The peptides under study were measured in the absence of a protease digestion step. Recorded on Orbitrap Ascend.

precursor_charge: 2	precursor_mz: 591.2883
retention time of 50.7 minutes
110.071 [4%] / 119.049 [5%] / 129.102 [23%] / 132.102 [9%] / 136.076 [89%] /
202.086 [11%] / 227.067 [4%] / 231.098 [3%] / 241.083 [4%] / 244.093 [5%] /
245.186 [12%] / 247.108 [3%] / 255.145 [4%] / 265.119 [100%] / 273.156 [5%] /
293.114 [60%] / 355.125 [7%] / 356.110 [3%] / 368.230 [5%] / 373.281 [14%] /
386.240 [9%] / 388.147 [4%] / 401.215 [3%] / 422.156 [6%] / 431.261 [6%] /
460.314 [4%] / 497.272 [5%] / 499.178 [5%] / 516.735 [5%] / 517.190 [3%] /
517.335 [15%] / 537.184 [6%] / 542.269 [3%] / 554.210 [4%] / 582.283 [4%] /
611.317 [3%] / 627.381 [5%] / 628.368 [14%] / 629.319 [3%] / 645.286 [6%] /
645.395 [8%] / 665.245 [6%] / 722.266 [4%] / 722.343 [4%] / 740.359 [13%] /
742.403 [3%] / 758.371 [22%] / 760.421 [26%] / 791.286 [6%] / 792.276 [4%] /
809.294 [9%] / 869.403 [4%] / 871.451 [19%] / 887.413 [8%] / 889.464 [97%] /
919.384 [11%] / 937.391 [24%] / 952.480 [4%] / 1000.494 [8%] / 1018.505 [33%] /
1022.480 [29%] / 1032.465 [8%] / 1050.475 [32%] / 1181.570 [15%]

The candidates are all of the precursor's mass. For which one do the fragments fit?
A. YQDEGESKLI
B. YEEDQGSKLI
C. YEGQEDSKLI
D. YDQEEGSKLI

Answer: B

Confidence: 99%
What each peak is: 132.102 y1 | 136.076 Y immonium | 244.093 int(DQ) | 245.186 y2 | 255.145 int(GSK-H2O) | 265.119 a2 | 273.156 int(GSK) | 293.114 b2 | 373.281 y3 | 386.240 int(GSKL) | 388.147 int(DQGS) | 401.215 int(QGSK) | 422.156 b3 | 460.314 y4 | 516.735 b9-H2O++ | 517.335 y5 | 537.184 b4 | 582.283 precursor-H2O++ | 627.381 y6-H2O | 628.368 y6-NH3 | 645.395 y6 | 665.245 b5 | 722.266 b6 | 742.403 y7-H2O | 760.421 y7 | 791.286 b7-H2O | 792.276 b7-NH3 | 809.294 b7 | 871.451 y8-H2O | 889.464 y8 | 919.384 b8-H2O | 937.391 b8 | 1000.494 y9-H2O | 1018.505 y9 | 1022.480 a9 | 1032.465 b9-H2O | 1050.475 b9 | 1181.570 precursor